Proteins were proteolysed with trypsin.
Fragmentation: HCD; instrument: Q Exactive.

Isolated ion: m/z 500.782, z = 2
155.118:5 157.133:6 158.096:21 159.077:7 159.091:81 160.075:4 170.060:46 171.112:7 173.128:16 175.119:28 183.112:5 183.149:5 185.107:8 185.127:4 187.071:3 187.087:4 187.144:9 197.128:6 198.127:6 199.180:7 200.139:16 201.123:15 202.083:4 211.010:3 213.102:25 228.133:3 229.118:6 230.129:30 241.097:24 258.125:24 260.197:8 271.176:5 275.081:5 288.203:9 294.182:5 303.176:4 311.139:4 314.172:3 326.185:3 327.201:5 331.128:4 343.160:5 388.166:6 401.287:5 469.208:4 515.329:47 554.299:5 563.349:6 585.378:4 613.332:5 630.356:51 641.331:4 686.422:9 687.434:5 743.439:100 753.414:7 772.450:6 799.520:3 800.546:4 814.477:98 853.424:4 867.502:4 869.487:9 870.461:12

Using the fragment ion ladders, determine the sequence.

Precursor m/z = 500.782, charge = 2+, neutral mass = 999.549 Da.

Reading the y ions from the C-terminus, with water plus a proton (19.018) as the start:
y1 175.119: +156.101 = R
y2 288.203: +113.084 = L/I
y3 401.287: +113.084 = L/I
y4 515.329: +114.042 = N
y5 630.356: +115.027 = D
y6 743.439: +113.083 = L/I
y7 814.477: +71.038 = A
Between the last y ion and the whole peptide (MH+): 186.08 = W

matched_peptide = WAIDNILR; calculated_mass = 999.550 Da. These steps cannot tell L from I.

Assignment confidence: confident
Marked peaks: int AI-CO (157.133); imm W (159.091); y(1) (175.119); int AI (185.127); int NI-CO (200.139); int ID-CO (201.123); int NI (228.133); int ID (229.118); a(2) (230.129); b(2) (258.125); y(2)-NH3 (271.176); y(2) (288.203); int IDN (343.160); y(3) (401.287); y(4) (515.329); y(5)-NH3 (613.332); y(5) (630.356); y(6) (743.439); y(7) (814.477)